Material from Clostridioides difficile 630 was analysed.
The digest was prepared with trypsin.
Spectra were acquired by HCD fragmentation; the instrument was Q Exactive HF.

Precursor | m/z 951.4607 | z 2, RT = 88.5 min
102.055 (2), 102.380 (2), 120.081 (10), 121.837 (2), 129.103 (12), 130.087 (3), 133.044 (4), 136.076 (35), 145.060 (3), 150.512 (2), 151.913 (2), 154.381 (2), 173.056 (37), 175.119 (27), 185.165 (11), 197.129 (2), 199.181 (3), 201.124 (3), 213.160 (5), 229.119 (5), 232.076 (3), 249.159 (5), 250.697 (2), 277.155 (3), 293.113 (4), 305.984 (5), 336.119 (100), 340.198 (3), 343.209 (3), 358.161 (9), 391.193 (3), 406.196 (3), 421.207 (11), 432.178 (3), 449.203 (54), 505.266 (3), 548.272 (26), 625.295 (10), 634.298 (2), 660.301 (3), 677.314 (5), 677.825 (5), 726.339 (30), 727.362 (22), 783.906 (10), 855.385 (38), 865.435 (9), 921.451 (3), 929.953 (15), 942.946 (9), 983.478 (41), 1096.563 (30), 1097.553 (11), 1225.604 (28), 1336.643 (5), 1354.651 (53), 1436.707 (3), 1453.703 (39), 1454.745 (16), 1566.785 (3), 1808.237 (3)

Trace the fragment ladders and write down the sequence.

At charge 2+, a precursor m/z of 951.4607 gives a neutral mass of 1900.907 Da.

y series read C-terminus first; origin at water plus a proton (19.018):
y1 175.119: +156.101 = R
y3 391.193: +216.074 = a gap that may be D + T, or E + S (this step gives no order)
y5 625.295: +234.102 = a gap that may be A + Y, or F + S, or H + P (this step gives no order)
y6 726.339: +101.044 = T
y7 855.385: +129.046 = E
y8 983.478: +128.093 = K
y9 1096.563: +113.085 = L/I
y10 1225.604: +129.041 = E
y11 1354.651: +129.047 = E
y12 1453.703: +99.052 = V
Spacing between the final y ion and MH+: 448.21 = a gap (residues unknown)

b series read N-terminus first; origin at a proton (1.007):
b(n) 173.056: +172.049 = a gap that may be D + G (this step gives no order)
b(n) 336.119: +163.063 = Y
b(n) 449.203: +113.084 = L/I
b(n) 548.272: +99.069 = V
b(n) 677.314: +129.042 = E

Combined: <172.049>YLVEELKET<234.102><216.074>R. These steps give only the mass of each gap. Leu and Ile weigh the same, so both are written L.

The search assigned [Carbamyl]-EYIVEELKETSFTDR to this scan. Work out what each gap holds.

- [Carbamyl]-E: calculated 172.048, observed 172.049
- SF: calculated 234.100, observed 234.102
- TD: calculated 216.075, observed 216.074
Calculated mass 1900.905 Da; observed 1900.907 Da.

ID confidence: good, 90%
Interpreted peaks:
y1: 175.119
y3: 391.193
y5: 625.295
y6: 726.339
y7: 855.385
y8: 983.478
y9: 1096.563
y10: 1225.604
y11: 1354.651
y11 2+: 677.825
y12: 1453.703
y12 2+: 727.362
y13 2+: 783.906
y14 2+: 865.435
b1: 173.056
b2: 336.119
b3: 449.203
b4: 548.272
b5: 677.314
y11-H2O: 1336.643
a1: 145.060
a3: 421.207
p-NH3 2+: 942.946
int IV-CO: 185.165
int VE-CO: 201.124
int IV: 213.160
int VE: 229.119
int YI-CO: 249.159
int YI: 277.155
int VEE: 358.161
int YIVE: 505.266
E immonium: 102.055
F immonium: 120.081
Y immonium: 136.076